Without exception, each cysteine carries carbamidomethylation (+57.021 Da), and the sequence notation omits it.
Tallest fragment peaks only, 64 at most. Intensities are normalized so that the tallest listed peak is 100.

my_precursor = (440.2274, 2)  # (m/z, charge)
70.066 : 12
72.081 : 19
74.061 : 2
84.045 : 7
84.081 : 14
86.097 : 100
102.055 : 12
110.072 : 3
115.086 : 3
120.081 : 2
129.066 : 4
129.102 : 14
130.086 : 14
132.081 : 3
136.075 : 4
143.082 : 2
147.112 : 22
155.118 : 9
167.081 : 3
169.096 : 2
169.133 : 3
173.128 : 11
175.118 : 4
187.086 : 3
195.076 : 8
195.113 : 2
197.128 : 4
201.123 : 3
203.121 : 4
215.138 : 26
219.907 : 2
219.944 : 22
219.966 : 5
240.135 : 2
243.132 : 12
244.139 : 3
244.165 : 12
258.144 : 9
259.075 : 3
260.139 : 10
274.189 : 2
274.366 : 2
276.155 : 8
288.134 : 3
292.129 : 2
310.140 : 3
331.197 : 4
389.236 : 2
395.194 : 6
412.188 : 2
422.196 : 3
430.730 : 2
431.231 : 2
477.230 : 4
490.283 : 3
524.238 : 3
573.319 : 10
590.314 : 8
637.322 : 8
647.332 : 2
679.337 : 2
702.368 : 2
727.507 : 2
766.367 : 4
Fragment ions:
147.112 y1 +K
395.194 y3 +TM[Oxidation]
524.238 y4 +E
637.322 y5 +L
766.367 y6 +E
243.132 b2 +LE
129.102 y1-H2O
130.086 y1-NH3
331.197 y3-CH4SO
573.319 y5-CH4SO
702.368 y6-CH4SO
215.138 a2
74.061 immonium T
84.045 immonium E-H2O
84.081 immonium K-NH3
86.097 immonium L/I
102.055 immonium E
Suggested sequence: LELETM[Oxidation]K
How sure: secure, 98%
Calculated monoisotopic mass: 878.4419 Da
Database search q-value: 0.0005
Precursor neutral mass: 878.440 Da
Stretches of unproven order: T5-M6

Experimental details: Sample: Drosophila melanogaster. Sample conditions: material: flight muscle. Cleaved with trypsin. Instrument: Q Exactive HF, HCD.